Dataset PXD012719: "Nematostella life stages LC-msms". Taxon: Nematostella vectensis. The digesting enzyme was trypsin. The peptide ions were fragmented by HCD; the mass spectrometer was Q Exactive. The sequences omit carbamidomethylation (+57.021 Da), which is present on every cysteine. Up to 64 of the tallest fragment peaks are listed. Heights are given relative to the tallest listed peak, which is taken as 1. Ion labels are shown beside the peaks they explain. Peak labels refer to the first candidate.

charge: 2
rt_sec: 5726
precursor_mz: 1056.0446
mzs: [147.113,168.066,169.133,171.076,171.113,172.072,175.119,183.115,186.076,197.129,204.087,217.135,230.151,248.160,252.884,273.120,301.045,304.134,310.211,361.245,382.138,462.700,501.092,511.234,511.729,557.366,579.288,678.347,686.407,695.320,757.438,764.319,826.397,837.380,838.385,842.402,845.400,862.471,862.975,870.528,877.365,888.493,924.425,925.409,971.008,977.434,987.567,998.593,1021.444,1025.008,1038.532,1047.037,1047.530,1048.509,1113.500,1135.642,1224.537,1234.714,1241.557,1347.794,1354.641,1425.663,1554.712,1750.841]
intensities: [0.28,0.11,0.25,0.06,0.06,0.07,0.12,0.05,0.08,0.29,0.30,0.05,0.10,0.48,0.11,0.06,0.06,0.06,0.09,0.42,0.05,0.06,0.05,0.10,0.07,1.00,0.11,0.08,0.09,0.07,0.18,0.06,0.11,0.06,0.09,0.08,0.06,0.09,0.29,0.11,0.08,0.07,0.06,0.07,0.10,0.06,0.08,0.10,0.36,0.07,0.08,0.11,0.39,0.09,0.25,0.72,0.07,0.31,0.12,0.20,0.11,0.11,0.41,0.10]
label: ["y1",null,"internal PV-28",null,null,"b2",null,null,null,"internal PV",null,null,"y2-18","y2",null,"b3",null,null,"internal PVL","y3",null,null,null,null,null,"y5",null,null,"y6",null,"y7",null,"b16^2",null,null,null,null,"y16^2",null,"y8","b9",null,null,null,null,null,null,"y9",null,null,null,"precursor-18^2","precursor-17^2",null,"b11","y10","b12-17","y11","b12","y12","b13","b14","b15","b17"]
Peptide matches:
1. GNTDGTSMLVHQLAEPVLTK - 99%
PTMs: none
Theoretical neutral mass: 2110.0729 Da
Intensity explained: 67%
Bond coverage: 15 of 19
Neutral mass: 2110.075 Da